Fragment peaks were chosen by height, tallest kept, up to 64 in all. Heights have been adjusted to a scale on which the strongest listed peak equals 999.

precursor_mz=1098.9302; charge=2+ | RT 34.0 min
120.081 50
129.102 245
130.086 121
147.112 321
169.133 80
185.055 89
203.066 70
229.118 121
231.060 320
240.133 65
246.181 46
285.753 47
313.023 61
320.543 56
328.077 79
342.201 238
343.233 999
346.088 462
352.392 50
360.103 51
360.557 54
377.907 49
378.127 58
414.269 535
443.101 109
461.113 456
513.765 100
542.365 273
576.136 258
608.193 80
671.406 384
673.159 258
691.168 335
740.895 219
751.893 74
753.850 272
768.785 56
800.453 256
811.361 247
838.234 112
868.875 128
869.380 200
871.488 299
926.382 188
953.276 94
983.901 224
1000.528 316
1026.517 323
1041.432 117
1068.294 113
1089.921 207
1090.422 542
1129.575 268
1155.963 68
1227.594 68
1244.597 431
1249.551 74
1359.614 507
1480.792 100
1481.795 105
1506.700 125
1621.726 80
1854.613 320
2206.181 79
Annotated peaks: 147.112: y1 | 246.181: y2 | 343.233: y3 | 414.269: y4 | 542.365: y5 | 671.406: y6 | 800.453: y7 | 871.488: y8 | 1000.528: y9 | 1129.575: y10 | 1244.597: y11 | 1359.614: y12 | 1506.700: y13 | 753.850: y13++ | 1621.726: y14 | 811.361: y14++ | 868.875: y15++ | 926.382: y16++ | 983.901: y17++ | 231.060: b2 | 346.088: b3 | 461.113: b4 | 576.136: b5 | 691.168: b6 | 838.234: b7 | 953.276: b8 | 1068.294: b9 | 1854.613: b16 | 129.102: y1-H2O | 130.086: y1-NH3 | 328.077: b3-H2O | 443.101: b4-H2O | 673.159: b6-H2O | 203.066: a2 | 1089.921: precursor-H2O++ | 1090.422: precursor-NH3++ | 360.103: int. DDE | 378.127: int. DDF | 120.081: imm. F | 869.380: y15++ isotope
Shortlist: {"DDDDDDFDDEEAEEKAPVK": 0.99}
Error: -2.0 ppm; Share of listed intensity explained: 81%; Bonds covered: 17 of 18; From protein: Nucleophosmin (NPM1, P06748); Residues: 175-193; Neutral mass: 2195.846 Da

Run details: The sample under study is from Homo sapiens. Fragmentation | HCD.